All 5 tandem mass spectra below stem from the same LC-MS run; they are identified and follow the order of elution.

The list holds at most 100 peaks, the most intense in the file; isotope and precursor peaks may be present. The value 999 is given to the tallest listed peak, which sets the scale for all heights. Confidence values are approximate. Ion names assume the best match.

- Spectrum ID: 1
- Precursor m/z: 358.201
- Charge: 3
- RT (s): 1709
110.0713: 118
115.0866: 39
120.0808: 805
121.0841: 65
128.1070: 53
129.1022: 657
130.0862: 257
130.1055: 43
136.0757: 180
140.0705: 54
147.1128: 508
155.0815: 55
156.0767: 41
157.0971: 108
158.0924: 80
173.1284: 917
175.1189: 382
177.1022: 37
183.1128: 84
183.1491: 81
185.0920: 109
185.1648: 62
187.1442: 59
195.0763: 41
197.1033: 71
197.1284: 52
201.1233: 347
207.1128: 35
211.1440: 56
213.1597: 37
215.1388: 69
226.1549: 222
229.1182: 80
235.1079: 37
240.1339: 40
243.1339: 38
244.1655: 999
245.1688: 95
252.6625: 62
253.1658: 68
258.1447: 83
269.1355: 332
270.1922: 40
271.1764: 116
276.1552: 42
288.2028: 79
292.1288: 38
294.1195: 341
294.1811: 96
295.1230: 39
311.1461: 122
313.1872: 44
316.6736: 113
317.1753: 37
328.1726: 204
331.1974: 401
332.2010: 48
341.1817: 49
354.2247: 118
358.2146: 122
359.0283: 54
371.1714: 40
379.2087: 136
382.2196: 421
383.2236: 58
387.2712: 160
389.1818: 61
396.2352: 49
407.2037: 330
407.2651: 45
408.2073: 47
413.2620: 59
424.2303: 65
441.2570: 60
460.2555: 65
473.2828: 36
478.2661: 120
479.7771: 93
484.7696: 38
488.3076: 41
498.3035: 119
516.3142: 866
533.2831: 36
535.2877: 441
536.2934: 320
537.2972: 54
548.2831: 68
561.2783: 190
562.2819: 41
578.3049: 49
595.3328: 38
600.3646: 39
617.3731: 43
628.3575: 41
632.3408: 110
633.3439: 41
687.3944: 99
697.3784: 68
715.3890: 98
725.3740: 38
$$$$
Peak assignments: 147.1128 y1 +K, 244.1655 y2 +P, 331.1974 y3 +S, 478.2661 y4 +F, 535.2877 y5 +G, 632.3408 y6 +P, 316.6736 y6²⁺, 479.7771 y9²⁺ +GRL, 328.1726 b3 +NGR, 441.2570 b4 +L, 595.3328 b6 +PG, 129.1022 y1-H2O, 130.0862 y1-NH3, 226.1549 y2-H2O, 313.1872 y3-H2O, 157.0971 y3-H2O²⁺, 460.2555 y4-H2O, 311.1461 b3-NH3, 156.0767 b3-NH3²⁺, 424.2303 b4-NH3, 578.3049 b6-NH3, 725.3740 b7-NH3, 413.2620 a4, 292.1288 GFS internal, 389.1818 PGFS internal, 120.0808 immonium F, 121.0841 immonium F M+1, 130.1055 y1-H2O M+1, 245.1688 y2 M+1, 317.1753 y6²⁺ M+1, 332.2010 y3 M+1, 536.2934 y5 M+1, 537.2972 y5 M+2, 633.3439 y6 M+1
Plausible peptides:
1. NGRLPGFSPK (confidence 99%)
Calculated monoisotopic mass: 1071.5825 Da | Protein match: RNA helicase (SMUL_2938, A0AA86APR5) | Residues whose order the peaks leave open: G2-R3

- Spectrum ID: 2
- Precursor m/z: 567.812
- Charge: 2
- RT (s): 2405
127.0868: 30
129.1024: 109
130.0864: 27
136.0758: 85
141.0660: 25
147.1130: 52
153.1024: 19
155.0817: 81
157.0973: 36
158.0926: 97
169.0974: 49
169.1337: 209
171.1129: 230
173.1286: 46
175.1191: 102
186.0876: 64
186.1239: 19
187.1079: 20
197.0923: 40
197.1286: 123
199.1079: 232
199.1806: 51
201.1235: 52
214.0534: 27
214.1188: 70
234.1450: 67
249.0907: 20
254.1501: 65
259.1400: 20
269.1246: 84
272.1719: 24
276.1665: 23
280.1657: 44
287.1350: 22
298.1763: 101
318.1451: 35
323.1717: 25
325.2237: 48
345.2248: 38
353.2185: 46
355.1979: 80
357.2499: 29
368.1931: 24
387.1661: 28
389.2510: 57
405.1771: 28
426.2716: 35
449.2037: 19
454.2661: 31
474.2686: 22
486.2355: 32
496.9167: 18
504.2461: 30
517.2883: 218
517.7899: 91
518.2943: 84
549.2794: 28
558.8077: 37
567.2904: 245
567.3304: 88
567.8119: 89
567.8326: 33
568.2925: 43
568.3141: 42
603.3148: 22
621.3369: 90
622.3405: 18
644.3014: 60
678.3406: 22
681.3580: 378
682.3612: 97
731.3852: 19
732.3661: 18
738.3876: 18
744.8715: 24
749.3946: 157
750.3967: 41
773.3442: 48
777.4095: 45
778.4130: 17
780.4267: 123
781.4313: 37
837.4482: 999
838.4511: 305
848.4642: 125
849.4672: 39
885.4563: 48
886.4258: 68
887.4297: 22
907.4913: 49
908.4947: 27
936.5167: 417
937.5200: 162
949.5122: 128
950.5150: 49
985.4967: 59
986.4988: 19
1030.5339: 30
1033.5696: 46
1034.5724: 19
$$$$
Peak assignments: 175.1191 y1 +R, 276.1665 y2 +T, 389.2510 y3 +I, 681.3580 y5 +YE, 780.4267 y6 +V, 837.4482 y7 +G, 936.5167 y8 +V, 1033.5696 y9 +P, 517.2883 y9²⁺, 199.1079 b2 +TP, 298.1763 b3 +V, 355.1979 b4 +G, 454.2661 b5 +V, 158.0926 y1-NH3, 259.1400 y2-NH3, 280.1657 b3-H2O, 171.1129 a2, 426.2716 a5, 558.8077 precursor-H2O²⁺, 567.8119 precursor²⁺, 129.1024 VG-CO internal, 157.0973 VG internal, 169.1337 PV-CO internal, 197.1286 PV internal, 254.1501 PVG internal, 353.2185 PVGV internal, 449.2037 GVYE internal, 136.0758 immonium Y, 517.7899 y9²⁺ M+1, 518.2943 y9²⁺ M+2, 568.3141 precursor²⁺ M+1, 682.3612 y5 M+1, 781.4313 y6 M+1, 838.4511 y7 M+1, 937.5200 y8 M+1, 1034.5724 y9 M+1
Plausible peptides:
1. TPVGVYEITR (confidence 99%)
Calculated monoisotopic mass: 1133.6081 Da | Protein match: Periplasmic protein (SMUL_0522, A0AA86ALH0) | Residues whose order the peaks leave open: Y6-E7

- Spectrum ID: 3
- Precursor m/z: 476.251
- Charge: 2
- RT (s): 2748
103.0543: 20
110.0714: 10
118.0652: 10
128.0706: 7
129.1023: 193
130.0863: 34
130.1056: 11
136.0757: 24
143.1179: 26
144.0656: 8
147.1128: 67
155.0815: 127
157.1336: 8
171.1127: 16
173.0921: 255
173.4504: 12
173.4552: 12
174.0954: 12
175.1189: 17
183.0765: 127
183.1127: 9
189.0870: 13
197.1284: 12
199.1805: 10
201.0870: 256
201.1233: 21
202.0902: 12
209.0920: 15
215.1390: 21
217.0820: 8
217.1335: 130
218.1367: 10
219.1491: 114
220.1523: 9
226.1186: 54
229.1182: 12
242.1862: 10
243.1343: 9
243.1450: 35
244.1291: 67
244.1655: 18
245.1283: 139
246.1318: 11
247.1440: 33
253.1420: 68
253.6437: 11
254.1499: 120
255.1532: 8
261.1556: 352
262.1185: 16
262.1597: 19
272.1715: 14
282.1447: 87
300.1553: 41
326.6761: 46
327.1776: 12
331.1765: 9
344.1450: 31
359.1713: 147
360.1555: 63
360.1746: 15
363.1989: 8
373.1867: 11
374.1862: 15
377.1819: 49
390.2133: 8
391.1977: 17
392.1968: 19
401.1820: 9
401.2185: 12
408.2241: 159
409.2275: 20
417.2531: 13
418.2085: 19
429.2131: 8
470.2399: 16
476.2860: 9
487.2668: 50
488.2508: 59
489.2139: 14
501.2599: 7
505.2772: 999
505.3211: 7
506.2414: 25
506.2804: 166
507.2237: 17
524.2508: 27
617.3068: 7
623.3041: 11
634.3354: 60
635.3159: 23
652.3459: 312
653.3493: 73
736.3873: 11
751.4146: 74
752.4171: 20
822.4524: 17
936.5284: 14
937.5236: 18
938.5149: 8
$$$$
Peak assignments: 147.1128 y1 +K, 261.1556 y2 +N, 408.2241 y3 +F, 505.2772 y4 +P, 253.1420 y4²⁺, 652.3459 y5 +F, 326.6761 y5²⁺, 751.4146 y6 +V, 822.4524 y7 +A, 201.0870 b2 +EA, 300.1553 b3 +V, 129.1023 y1-H2O, 130.0863 y1-NH3, 243.1450 y2-H2O, 244.1291 y2-NH3, 390.2133 y3-H2O, 391.1977 y3-NH3, 487.2668 y4-H2O, 488.2508 y4-NH3, 635.3159 y5-NH3, 183.0765 b2-H2O, 282.1447 b3-H2O, 429.2131 b4-H2O, 173.0921 a2, 143.1179 AV-CO internal, 171.1127 AV internal, 217.1335 FP-CO internal, 219.1491 VF-CO internal, 245.1283 FP internal, 247.1440 VF internal, 262.1185 FN internal, 359.1713 PFN internal, 392.1968 FPF internal, 506.2414 FPFN internal, 130.1056 y1-H2O M+1, 174.0954 a2 M+1, 202.0902 b2 M+1, 218.1367 FP-CO internal M+1, 220.1523 VF-CO internal M+1, 246.1318 FP internal M+1, 253.6437 y4²⁺ M+1, 262.1597 y2 M+1, 327.1776 y5²⁺ M+1, 360.1746 PFN internal M+1, 409.2275 y3 M+1, 506.2804 y4 M+1, 653.3493 y5 M+1, 752.4171 y6 M+1
Plausible peptides:
1. EAVFPFNK (confidence 99%)
Calculated monoisotopic mass: 950.4862 Da | Protein match: Carbamoyl phosphate synthase large chain (carB, A0AA86E1A4) | Residues whose order the peaks leave open: none

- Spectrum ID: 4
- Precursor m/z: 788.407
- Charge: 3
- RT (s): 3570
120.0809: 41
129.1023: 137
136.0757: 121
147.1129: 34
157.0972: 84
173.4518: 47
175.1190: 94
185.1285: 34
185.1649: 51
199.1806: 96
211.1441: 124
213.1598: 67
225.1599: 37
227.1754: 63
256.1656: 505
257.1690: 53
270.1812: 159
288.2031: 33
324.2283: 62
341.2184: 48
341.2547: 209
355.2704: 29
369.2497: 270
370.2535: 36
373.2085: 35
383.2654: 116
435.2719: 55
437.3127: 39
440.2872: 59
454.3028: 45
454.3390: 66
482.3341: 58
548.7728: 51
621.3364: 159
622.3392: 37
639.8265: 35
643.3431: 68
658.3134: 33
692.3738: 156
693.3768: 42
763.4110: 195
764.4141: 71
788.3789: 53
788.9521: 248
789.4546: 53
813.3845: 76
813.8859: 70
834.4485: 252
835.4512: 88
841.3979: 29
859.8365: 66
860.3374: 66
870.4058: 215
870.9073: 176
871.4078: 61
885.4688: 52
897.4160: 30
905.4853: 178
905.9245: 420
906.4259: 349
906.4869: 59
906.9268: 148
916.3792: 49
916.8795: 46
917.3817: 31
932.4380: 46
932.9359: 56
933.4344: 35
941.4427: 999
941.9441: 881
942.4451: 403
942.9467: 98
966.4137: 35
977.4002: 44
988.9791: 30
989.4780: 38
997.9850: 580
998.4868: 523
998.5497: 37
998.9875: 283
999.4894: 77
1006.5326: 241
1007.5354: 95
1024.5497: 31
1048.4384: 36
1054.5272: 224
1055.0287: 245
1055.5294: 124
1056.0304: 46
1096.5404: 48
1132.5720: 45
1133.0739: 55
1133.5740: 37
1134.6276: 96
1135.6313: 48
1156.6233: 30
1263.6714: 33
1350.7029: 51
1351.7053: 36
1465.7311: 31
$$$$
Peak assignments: 175.1190 y1 +R, 288.2031 y2 +I, 435.2719 y3 +F, 621.3364 y5 +GE, 692.3738 y6 +A, 763.4110 y7 +A, 834.4485 y8 +A, 905.4853 y9 +A, 1006.5326 y10 +T, 1134.6276 y11 +K, 1263.6714 y12 +E, 1350.7029 y13 +S, 1465.7311 y14 +D, 813.3845 y15²⁺ +C[+57.0215], 870.4058 y16²⁺ +N, 905.9245 y17²⁺ +A, 941.4427 y18²⁺ +A, 997.9850 y19²⁺ +I, 1054.5272 y20²⁺ +L, 1132.5720 y22²⁺ +GV, 157.0972 b2 +VG, 256.1656 b3 +V, 369.2497 b4 +L, 482.3341 b5 +I, 897.4160 y17-NH3²⁺, 932.4380 y18-H2O²⁺, 988.9791 y19-H2O²⁺, 129.1023 a2, 341.2547 a4, 454.3390 a5, 185.1285 IA internal, 185.1649 VL-CO internal, 199.1806 LI-CO internal, 213.1598 VL internal, 227.1754 LI internal, 270.1812 GVL internal, 383.2654 GVLI internal, 120.0809 immonium F, 257.1690 b3 M+1, 370.2535 b4 M+1, 622.3392 y5 M+1, 693.3768 y6 M+1, 764.4141 y7 M+1, 813.8859 y15²⁺ M+1, 835.4512 y8 M+1, 870.9073 y16²⁺ M+1, 871.4078 y16²⁺ M+2, 906.4259 y17²⁺ M+1, 906.4869 y9 M+1, 906.9268 y17²⁺ M+2, 932.9359 y18-H2O²⁺ M+1, 933.4344 y18-H2O²⁺ M+2, 941.9441 y18²⁺ M+1, 942.4451 y18²⁺ M+2, 942.9467 y18²⁺ M+3, 989.4780 y19-H2O²⁺ M+1, 998.4868 y19²⁺ M+1, 998.9875 y19²⁺ M+2, 999.4894 y19²⁺ M+3, 1007.5354 y10 M+1, 1055.0287 y20²⁺ M+1, 1055.5294 y20²⁺ M+2, 1056.0304 y20²⁺ M+3, 1133.0739 y22²⁺ M+1, 1133.5740 y22²⁺ M+2, 1135.6313 y11 M+1, 1351.7053 y13 M+1
Plausible peptides:
1. VGVLIAANC[+57.0215]DSEKTAAAAGEFIR (confidence 99%)
Calculated monoisotopic mass: 2362.1951 Da | Protein match: Elongation factor Ts (tsf, A0AA86DXB7) | Residues whose order the peaks leave open: G19-E20
Looks chimeric with: RPAQVQESEAISAIEIPEEIR, charge 3, m/z 789.09; its peaks: 643.3431 y5, 885.4688 y7, 998.5497 y8, 1096.5404 b10, 1156.6233 y10

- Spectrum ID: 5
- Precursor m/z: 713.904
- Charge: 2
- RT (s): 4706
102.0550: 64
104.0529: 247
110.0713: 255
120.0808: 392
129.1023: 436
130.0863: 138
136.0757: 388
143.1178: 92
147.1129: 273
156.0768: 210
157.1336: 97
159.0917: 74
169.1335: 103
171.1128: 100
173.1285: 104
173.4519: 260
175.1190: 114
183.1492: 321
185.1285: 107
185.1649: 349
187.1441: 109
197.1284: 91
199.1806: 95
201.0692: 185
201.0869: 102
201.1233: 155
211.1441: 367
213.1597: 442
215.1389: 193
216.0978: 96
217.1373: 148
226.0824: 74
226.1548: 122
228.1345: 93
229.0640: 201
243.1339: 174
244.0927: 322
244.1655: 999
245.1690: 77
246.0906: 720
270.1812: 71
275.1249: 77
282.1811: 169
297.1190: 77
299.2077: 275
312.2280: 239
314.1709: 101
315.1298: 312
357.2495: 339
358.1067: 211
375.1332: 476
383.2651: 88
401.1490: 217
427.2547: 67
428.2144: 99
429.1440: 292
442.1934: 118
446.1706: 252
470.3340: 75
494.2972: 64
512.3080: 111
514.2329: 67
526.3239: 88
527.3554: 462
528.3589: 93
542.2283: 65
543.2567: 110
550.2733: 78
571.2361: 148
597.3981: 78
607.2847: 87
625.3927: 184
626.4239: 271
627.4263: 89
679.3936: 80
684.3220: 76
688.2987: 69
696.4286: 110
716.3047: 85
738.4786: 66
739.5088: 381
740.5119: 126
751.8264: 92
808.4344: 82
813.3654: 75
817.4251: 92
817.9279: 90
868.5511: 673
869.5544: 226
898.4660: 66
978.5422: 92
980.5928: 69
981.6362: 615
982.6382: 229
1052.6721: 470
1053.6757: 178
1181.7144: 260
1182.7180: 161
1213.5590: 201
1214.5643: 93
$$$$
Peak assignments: 147.1129 y1 +K, 244.1655 y2 +P, 357.2495 y3 +L, 470.3340 y4 +L, 527.3554 y5 +G, 626.4239 y6 +V, 739.5088 y7 +L, 868.5511 y8 +E, 981.6362 y9 +L, 1052.6721 y10 +A, 1181.7144 y11 +E, 246.0906 b2 +MN, 375.1332 b3 +E, 446.1706 b4 +A, 688.2987 b6 +LE, 129.1023 y1-H2O, 130.0863 y1-NH3, 226.1548 y2-H2O, 229.0640 b2-NH3, 358.1067 b3-NH3, 429.1440 b4-NH3, 542.2283 b5-NH3, 143.1178 GL-CO internal, 157.1336 AL-CO internal, 171.1128 GL internal, 183.1492 LP-CO internal, 185.1285 AL internal, 185.1649 LV-CO internal, 201.0869 EA internal, 211.1441 LP internal, 213.1597 LV internal, 215.1389 LE-CO internal, 216.0978 NE-CO internal, 226.0824 NE-H2O internal, 243.1339 LE internal, 244.0927 NE internal, 270.1812 LVG internal, 297.1190 NEA-H2O internal, 314.1709 EAL internal, 315.1298 NEA internal, 383.2651 LVGL internal, 427.2547 ALEL internal, 428.2144 NEAL internal, 102.0550 immonium E, 104.0529 immonium M, 245.1690 y2 M+1, 528.3589 y5 M+1, 627.4263 y6 M+1, 740.5119 y7 M+1, 869.5544 y8 M+1, 982.6382 y9 M+1, 1053.6757 y10 M+1, 1182.7180 y11 M+1
Plausible peptides:
1. MNEALELVGLLPK (confidence 99%)
Calculated monoisotopic mass: 1425.7901 Da | Protein match: ABC-type tungstate transport system, ATP-binding protein (SMUL_2863, A0AA86E0S2) | Residues whose order the peaks leave open: M1-N2

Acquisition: Species in the dataset: Sulfurospirillum multivorans and Sulfurospirillum cavolei NBRC 109482. Sample conditions: material: cells; extract: crude extract, short SDS gel cleanup. Digested with trypsin. MS/MS on Orbitrap Fusion, fragmentation by HCD.